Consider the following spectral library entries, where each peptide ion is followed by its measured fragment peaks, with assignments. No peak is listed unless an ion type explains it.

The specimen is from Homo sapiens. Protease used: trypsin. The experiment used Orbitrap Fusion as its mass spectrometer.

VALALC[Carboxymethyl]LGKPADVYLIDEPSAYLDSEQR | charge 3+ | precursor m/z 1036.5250
136.076 28 imm(Y)
175.118 8 y1
186.125 5 internal GK
227.178 7 internal LI
238.119 6 internal PSA-H2O
256.128 8 internal PSA
284.125 9 internal PAD
284.200 13 b3
303.179 7 y2
342.203 7 internal LID
355.235 15 b4
369.248 8 internal ALAL
468.321 8 b5
519.254 28 y4
583.284 24 y10^2
605.834 17 b12^2
629.335 14 b6
634.281 27 y5
655.366 12 b13^2
655.872 14 b13^2+i
736.904 10 b14^2
737.408 10 b14^2+i
742.428 14 b7
747.366 19 y6
910.431 26 y7
981.476 10 y8
1068.500 15 y9
1165.556 100 y10
1210.666 11 b12
1294.594 11 y11
1309.737 16 b13
1409.622 18 y12
Probability: 99%

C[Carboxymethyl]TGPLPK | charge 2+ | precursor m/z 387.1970
129.102 38 y1-H2O
130.086 21 y1-NH3
134.027 30 a1
147.113 32 y1
226.155 18 y2-H2O
227.656 7 y4^2
235.075 21 a2
244.166 100 y2
245.059 5 b2-H2O
256.131 5 internal TGP
256.167 3 y5^2
263.070 3 b2
357.251 7 y3
454.305 8 y4
511.327 27 y5
612.375 11 y6
Probability: 99%

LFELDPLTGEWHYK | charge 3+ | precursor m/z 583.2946
110.071 11 imm(H)
120.081 87 imm(F)
129.103 13 y1-H2O
136.076 17 imm(Y)
147.113 15 y1
159.092 6 imm(W)
183.150 32 internal PL-CO
197.130 8 internal LT-H2O
211.145 10 internal PL
215.140 23 internal LT
225.123 15 internal EL-H2O
229.118 8 internal LD
233.165 100 a2
243.135 7 internal EL
249.125 26 internal FE-CO
261.161 35 b2
277.120 32 internal FE
310.177 11 y2
312.193 10 internal PLT
324.150 8 internal WH
326.172 9 internal LDP
390.205 17 b3
447.239 17 y3
505.230 10 internal FELD
510.217 8 internal GEWH
556.786 22 y9-H2O^2
565.790 61 y9^2
618.308 15 b5
623.314 9 y10^2
633.326 14 y4
762.362 15 y5
819.385 52 y6
920.434 81 y7
1033.512 10 y8
1034.516 11 y8+i
1130.575 48 y9
1245.601 12 y10
Probability: 99%